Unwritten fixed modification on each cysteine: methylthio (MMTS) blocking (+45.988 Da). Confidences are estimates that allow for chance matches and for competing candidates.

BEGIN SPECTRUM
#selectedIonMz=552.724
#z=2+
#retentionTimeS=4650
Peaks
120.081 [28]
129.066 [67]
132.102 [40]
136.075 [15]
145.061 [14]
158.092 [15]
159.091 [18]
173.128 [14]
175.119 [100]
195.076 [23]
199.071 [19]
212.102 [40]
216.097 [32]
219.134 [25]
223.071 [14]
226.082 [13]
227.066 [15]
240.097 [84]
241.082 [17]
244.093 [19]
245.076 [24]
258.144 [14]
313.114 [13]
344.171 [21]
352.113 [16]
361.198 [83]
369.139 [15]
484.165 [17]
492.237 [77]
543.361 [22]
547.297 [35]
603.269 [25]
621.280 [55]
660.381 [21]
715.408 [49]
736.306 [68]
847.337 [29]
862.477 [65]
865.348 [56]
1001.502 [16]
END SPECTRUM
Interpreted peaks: 175.12 is y1; 361.20 is y2; 492.24 is y3; 621.28 is y4; 736.31 is y5; 865.35 is y6; 240.10 is b2; 369.14 is b3; 484.17 is b4; 158.09 is y1-NH3; 344.17 is y2-NH3; 603.27 is y4-H2O; 847.34 is y6-H2O; 223.07 is b2-NH3; 352.11 is b3-NH3; 212.10 is a2; 227.07 is int(ED-H2O); 245.08 is int(ED); 159.09 is W immonium
Proposed peptide: (-17.03)-QQEDEMWR
Posterior probability: 0.99
Close rivals: none in contention
Calculated mass: 1103.4342 Da | Protein: LysM domain-containing protein (AXG93_4448s1050, A0A176VD03) | Residues: 1045-1052 | Precursor neutral mass: 1103.433 Da

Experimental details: This one is from Marchantia polymorpha. The protein sample was treated with trypsin for digestion. Run on Orbitrap Exploris 480, fragmented with HCD.